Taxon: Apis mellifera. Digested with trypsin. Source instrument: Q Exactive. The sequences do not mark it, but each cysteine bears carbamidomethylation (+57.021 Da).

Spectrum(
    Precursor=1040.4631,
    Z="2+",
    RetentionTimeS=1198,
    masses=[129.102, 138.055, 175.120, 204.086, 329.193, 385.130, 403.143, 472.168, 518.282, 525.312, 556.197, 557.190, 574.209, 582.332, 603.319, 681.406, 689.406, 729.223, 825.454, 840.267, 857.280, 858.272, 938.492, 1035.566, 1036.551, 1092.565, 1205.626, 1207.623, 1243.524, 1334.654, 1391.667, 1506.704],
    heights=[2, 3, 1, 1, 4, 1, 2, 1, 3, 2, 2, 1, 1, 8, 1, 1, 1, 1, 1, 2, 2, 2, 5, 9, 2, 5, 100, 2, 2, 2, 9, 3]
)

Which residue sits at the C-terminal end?
Arginine, i.e. R.

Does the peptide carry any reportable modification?
Yes. What should be reported: oxidation on P10 and oxidation on P13.

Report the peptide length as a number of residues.
22 residues long.

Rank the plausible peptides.
DGNTGEDGEP[Oxidation]GPP[Oxidation]GSVGPVGPR
Estimated confidence: fairly high

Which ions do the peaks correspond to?
175.120 (y1), 329.193 (y3), 403.143 (internal TGED), 518.282 (y11++), 525.312 (y5), 556.197 (b6-H2O), 557.190 (b6-NH3), 574.209 (b6), 582.332 (y6), 603.319 (y13++), 681.406 (y7), 729.223 (b8-NH3), 825.454 (y9), 857.280 (b9-H2O), 858.272 (b9-NH3), 938.492 (y10), 1035.566 (y11), 1092.565 (y12), 1205.626 (y13), 1334.654 (y14), 1391.667 (y15), 1506.704 (y16)

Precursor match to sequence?
Calculated m/z 1040.4643 implies an error of -1.2 ppm.

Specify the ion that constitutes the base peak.
At m/z 1205.626 the ion is y13, which denotes the last 13 residues (PGPPGSVGPVGPR), charge 1+.

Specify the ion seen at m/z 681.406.
It is y7 at m/z 681.406: the last 7 residues (VGPVGPR), charge 1+.

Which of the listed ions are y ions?
y1, y3, y5, y6, y7, y9, y10, y11, y12, y13, y14, y15 and y16.